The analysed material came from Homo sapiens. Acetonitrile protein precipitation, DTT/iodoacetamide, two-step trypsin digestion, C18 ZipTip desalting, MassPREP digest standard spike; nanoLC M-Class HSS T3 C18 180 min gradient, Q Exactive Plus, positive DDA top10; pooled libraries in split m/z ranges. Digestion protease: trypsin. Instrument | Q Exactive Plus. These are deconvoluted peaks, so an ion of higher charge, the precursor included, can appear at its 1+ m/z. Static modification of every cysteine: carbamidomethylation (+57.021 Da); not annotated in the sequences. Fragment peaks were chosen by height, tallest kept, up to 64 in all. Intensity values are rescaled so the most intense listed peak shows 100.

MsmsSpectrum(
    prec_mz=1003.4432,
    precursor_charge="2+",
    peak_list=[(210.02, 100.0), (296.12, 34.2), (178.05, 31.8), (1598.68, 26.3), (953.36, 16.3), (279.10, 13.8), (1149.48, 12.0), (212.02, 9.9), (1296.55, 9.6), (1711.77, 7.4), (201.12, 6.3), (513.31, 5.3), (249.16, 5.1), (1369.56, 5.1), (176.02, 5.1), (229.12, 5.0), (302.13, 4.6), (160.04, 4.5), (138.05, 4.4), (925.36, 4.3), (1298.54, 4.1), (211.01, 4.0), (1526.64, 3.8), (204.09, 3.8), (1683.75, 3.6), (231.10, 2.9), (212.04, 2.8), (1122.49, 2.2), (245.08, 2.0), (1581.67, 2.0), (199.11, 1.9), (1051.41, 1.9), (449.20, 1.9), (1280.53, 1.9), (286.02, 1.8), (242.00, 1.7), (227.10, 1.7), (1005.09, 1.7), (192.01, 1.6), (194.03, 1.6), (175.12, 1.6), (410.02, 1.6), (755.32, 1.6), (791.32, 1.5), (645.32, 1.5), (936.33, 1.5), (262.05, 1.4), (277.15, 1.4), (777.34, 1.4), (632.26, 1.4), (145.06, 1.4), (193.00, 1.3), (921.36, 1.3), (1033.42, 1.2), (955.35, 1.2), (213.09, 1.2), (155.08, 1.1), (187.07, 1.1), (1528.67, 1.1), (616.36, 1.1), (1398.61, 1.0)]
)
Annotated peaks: y2+ = 296.12, b2+ = 229.12, b8+ = 953.36, b10+ = 1149.48, b11+ = 1296.55, b13+ = 1526.64, y2-NH3+ = 279.10, b8-NH3+ = 936.33, b13-NH3++ = 755.32, a2+ = 201.12, int. TEA = 302.13, int. FTEA = 449.20, int. PVFTEA = 645.32
ID: VEDENDNHPVFTEAIYN
ID confidence: good, 90%
Modifications: none; Calculated mass: 2004.8701 Da; Precursor error: +0.9 ppm; Matched intensity: 29%; Cleavages seen: 6 of 16; Protein match: Desmocollin-3 (DSC3, Q14574); Residues: 233-249; Species: Homo sapiens; Measured neutral mass: 2004.872 Da; Stretches of unproven order: V1-E2, D3-H8, P9-V10, T12-E13, A14-I15, Y16-N17